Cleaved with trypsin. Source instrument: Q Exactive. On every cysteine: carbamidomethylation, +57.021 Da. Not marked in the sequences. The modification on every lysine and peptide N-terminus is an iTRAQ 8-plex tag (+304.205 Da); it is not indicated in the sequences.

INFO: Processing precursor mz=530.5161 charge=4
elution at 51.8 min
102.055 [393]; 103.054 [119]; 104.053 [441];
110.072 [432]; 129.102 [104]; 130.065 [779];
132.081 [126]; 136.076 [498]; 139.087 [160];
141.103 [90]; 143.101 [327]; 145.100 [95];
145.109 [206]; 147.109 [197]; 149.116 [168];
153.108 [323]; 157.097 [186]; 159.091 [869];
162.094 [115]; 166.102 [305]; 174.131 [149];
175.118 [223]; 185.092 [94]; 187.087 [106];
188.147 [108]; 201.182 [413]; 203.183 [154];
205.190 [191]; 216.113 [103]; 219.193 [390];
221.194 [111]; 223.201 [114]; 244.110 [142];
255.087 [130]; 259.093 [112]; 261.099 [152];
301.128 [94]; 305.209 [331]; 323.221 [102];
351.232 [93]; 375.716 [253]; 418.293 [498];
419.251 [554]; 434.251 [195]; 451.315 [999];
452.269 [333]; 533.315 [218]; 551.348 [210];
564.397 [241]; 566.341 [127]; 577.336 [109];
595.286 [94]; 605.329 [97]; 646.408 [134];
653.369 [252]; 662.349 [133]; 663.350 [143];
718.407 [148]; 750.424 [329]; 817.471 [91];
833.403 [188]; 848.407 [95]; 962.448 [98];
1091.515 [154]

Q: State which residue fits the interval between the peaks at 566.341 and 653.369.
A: Gap of 87.028 observed, consistent with residue mass 87.032 for serine (S).

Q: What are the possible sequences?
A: NWGEGWGFMPSDK - 0.99

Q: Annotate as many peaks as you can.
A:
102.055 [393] [immonium E]; 103.054 [119] [unassigned]; 104.053 [441] [immonium M];
110.072 [432] [unassigned]; 129.102 [104] [unassigned]; 130.065 [779] [unassigned];
132.081 [126] [unassigned]; 136.076 [498] [unassigned]; 139.087 [160] [unassigned];
141.103 [90] [unassigned]; 143.101 [327] [unassigned]; 145.100 [95] [unassigned];
145.109 [206] [unassigned]; 147.109 [197] [unassigned]; 149.116 [168] [unassigned];
153.108 [323] [unassigned]; 157.097 [186] [unassigned]; 159.091 [869] [immonium W];
162.094 [115] [unassigned]; 166.102 [305] [unassigned]; 174.131 [149] [unassigned];
175.118 [223] [unassigned]; 185.092 [94] [unassigned]; 187.087 [106] [unassigned];
188.147 [108] [unassigned]; 201.182 [413] [unassigned]; 203.183 [154] [unassigned];
205.190 [191] [unassigned]; 216.113 [103] [unassigned]; 219.193 [390] [unassigned];
221.194 [111] [unassigned]; 223.201 [114] [unassigned]; 244.110 [142] [unassigned];
255.087 [130] [unassigned]; 259.093 [112] [unassigned]; 261.099 [152] [unassigned];
301.128 [94] [internal GWG]; 305.209 [331] [tag ion]; 323.221 [102] [unassigned];
351.232 [93] [unassigned]; 375.716 [253] [y4 2+]; 418.293 [498] [unassigned];
419.251 [554] [b1]; 434.251 [195] [unassigned]; 451.315 [999] [y1];
452.269 [333] [unassigned]; 533.315 [218] [unassigned]; 551.348 [210] [unassigned];
564.397 [241] [unassigned]; 566.341 [127] [y2]; 577.336 [109] [a2];
595.286 [94] [unassigned]; 605.329 [97] [b2]; 646.408 [134] [unassigned];
653.369 [252] [y3]; 662.349 [133] [b3]; 663.350 [143] [unassigned];
718.407 [148] [unassigned]; 750.424 [329] [y4]; 817.471 [91] [unassigned];
833.403 [188] [unassigned]; 848.407 [95] [b5]; 962.448 [98] [unassigned];
1091.515 [154] [b7]

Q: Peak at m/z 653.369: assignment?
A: m/z 653.369: y3, the last 3 residues (SDK), charge 1+.